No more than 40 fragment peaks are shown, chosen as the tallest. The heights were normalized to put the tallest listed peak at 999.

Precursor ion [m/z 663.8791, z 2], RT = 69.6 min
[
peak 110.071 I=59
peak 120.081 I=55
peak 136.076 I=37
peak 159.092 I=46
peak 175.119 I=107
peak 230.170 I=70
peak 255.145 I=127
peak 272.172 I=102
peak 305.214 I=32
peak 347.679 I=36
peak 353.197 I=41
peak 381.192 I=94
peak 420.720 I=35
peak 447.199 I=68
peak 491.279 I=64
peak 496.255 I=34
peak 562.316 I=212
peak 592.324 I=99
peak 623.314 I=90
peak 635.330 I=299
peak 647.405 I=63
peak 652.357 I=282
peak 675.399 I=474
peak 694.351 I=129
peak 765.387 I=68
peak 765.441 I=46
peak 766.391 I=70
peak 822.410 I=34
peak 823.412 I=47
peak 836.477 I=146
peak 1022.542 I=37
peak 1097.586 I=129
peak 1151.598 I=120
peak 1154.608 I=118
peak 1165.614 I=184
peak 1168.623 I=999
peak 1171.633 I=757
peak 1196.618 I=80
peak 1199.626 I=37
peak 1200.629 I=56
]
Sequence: [TMTpro]-GEALPPWPR
Confidence: near certain
Mods: a TMTpro tag on the N-terminus | Elemental formula: C56[13C]7H96N14[15N]2O15 | Calculated mass: 1325.7417 Da | Share of listed intensity explained: 38% | Cleavages seen: 5 of 8 | Protein: Mitochondrial coenzyme A transporter SLC25A42 (Slc25a42, Q8R0Y8) | Protein positions: 126-134 | Protein's organism: Mus musculus | Measured neutral mass: 1325.744 Da | Stretches of unproven order: G1-E2, P5-W7
Peak identities:
- 675.399: b4
- 635.330: y5-NH3
- 652.357: y5
- 562.316: b3
- 836.477: y7
- 255.145: y2-NH3
- 175.119: y1
- 272.172: y2
- 381.192: internal PPW
- 491.279: b2
- 647.405: a4
- 159.092: imm(W)
- 765.441: y6
- 305.214: cleaved tag

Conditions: Organisms in this study: Acyrthosiphon pisum and Mus musculus. The sample: material: tissue membrane protein fraction (pooled TMT mix of six tissues); tmt channels: kidney, heart, brain, liver, brown adipose tissue, white adipose tissue (2 replicates each), tissue mixture; extract: SDC-ACE enriched de-palmitoylated peptides; method: TMTpro labelling, high pH RP fractionation, Orbitrap Exploris 480, HCD; fraction: high pH fraction 04. Digestion of the proteins employed trypsin. Tandem mass spectra were obtained by HCD.